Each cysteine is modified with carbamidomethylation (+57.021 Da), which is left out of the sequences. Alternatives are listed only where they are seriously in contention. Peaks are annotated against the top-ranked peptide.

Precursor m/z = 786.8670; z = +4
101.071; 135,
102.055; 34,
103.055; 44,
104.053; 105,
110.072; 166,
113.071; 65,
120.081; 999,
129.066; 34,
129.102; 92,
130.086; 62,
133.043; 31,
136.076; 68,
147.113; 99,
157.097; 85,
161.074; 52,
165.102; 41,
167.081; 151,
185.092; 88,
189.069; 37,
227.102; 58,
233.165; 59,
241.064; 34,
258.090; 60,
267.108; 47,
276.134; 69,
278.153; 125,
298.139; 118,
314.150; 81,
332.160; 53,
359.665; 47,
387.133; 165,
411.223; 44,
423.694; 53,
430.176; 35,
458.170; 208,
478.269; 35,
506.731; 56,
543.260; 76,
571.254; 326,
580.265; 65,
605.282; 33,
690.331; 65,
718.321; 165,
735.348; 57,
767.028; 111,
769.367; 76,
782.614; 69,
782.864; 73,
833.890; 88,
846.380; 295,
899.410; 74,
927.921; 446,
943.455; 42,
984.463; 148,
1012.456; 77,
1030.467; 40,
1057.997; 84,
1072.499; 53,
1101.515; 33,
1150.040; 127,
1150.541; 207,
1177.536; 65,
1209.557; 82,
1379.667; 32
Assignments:
| m/z | ion |
|---|---|
| 147.113 | y1 +K |
| 278.153 | y2 +M |
| 478.269 | y4 +SI |
| 943.455 | y8 |
| 1072.499 | y9 +E |
| 1209.557 | y10 +H |
| 605.282 | y10++ |
| 1379.667 | y12 +GI |
| 690.331 | y12++ |
| 769.367 | y14++ +SA |
| 833.890 | y15++ +E |
| 899.410 | y16++ +M |
| 927.921 | y17++ +G |
| 984.463 | y18++ +L |
| 1057.997 | y19++ +F |
| 1150.040 | y21++ +PS |
| 767.028 | y21+++ |
| 258.090 | b2 +CP |
| 387.133 | b3 +E |
| 458.170 | b4 +A |
| 571.254 | b5 +L |
| 718.321 | b6 +F |
| 846.380 | b7 +Q |
| 1030.467 | b9 +PS |
| 1177.536 | b10 +F |
| 129.102 | y1-H2O |
| 130.086 | y1-NH3 |
| 1012.456 | b9-H2O |
| 133.043 | a1 |
| 430.176 | a4 |
| 543.260 | a5 |
| 782.614 | p-NH3++++ |
| 129.066 | int(AG) |
| 157.097 | int(PS-CO) |
| 161.074 | int(GM-CO) |
| 167.081 | int(PS-H2O) |
| 185.092 | int(PS) |
| 189.069 | int(GM) |
| 227.102 | int(PE) |
| 267.108 | int(HE) |
| 276.134 | int(FQ) |
| 298.139 | int(PEA) |
| 314.150 | int(PSF-H2O) |
| 332.160 | int(PSF) |
| 411.223 | int(PEAL) |
| 101.071 | Imm-Q |
| 102.055 | Imm-E |
| 104.053 | Imm-M |
| 110.072 | Imm-H |
| 120.081 | Imm-F |
| 136.076 | Imm-Y |
| 782.864 | p-NH3++++ 13C |
| 1150.541 | y21++ 13C |
Proposed peptides: {"CPEALFQPSFLGMESAGIHESTYNSIMK": "98%"}
Modified residues: only the fixed ones; Calculated monoisotopic mass: 3143.4402 Da; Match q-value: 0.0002; Neutral mass: 3143.439 Da

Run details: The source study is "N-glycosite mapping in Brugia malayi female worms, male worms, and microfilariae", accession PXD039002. Biological source: Brugia malayi. The sample: material: whole worms; time: adult male; treatment: PNGase F deglycosylation in 18O water; extract: total tryptic peptides (no enrichment). Peptides were produced with trypsin as the protease. MS/MS acquired on Q Exactive.